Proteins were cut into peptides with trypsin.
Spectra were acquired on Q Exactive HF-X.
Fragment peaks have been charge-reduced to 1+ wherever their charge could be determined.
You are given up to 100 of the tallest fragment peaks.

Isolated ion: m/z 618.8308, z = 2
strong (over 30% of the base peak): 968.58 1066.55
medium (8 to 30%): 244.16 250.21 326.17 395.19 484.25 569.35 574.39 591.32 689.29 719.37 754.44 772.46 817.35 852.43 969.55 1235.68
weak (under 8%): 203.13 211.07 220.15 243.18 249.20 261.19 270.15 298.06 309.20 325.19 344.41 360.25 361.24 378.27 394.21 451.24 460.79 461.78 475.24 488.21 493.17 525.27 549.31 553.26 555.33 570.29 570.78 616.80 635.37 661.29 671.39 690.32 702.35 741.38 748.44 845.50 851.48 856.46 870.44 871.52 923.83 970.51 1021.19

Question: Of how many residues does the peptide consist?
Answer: 11 residues long.

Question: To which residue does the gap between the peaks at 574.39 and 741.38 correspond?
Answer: They sit 166.99 apart, and that matches serine (S) with phosphorylation (residue mass 167.00).

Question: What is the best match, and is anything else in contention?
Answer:
1. AVPVES(ph)PVQK(+4)V | 99%

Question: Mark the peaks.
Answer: 250.21 y2; 261.19 int. QK(+4); 325.19 int. PVQ; 326.17 int. PVE; 361.24 y3-NH3; 378.27 y3; 493.17 int. PVES(ph); 525.27 y9-NH3 2+; 574.39 y5; 689.29 int. PVES(ph)PV; 741.38 y6; 772.46 y7-H3PO4; 852.43 y7-H2O; 870.44 y7; 871.52 y8-H3PO4; 968.58 y9-H3PO4; 1066.55 y9

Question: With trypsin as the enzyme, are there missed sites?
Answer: None.

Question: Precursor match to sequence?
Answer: Computed m/z 618.8305, giving +0.5 ppm error.

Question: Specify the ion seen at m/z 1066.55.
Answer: m/z: 1066.55 | Ion: y9 | Description: the last 9 residues (PVESPVQKV), charge 1+